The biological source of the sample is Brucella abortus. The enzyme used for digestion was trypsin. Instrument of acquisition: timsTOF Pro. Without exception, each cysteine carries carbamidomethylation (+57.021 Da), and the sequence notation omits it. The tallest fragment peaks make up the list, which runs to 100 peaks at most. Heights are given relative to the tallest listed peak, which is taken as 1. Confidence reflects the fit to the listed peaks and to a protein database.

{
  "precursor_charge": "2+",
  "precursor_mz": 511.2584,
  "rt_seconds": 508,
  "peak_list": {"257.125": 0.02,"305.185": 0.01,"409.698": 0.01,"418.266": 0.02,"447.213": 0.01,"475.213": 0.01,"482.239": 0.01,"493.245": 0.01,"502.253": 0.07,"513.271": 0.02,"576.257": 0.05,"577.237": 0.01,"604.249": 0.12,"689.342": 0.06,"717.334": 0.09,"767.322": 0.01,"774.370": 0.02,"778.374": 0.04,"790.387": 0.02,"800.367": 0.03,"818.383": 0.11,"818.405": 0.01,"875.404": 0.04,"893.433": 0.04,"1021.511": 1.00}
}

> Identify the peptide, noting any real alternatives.
* SRACELTGK (0.99)

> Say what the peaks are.
305.185  y3
409.698  b7++
418.266  y4
447.213  a4
475.213  b4
502.253  precursor-H2O++
576.257  a5
604.249  b5
689.342  y6-H2O
717.334  b6
778.374  y7
790.387  a7
800.367  b7-H2O
818.383  b7
875.404  b8
1021.511  precursor

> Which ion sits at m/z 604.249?
The ion observed at m/z 604.249 is b5. It represents the first 5 residues (SRACE), charge 1+.

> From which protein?
Large ribosomal subunit protein bL28 (rpmB, Q57AP2), residues 2 to 10.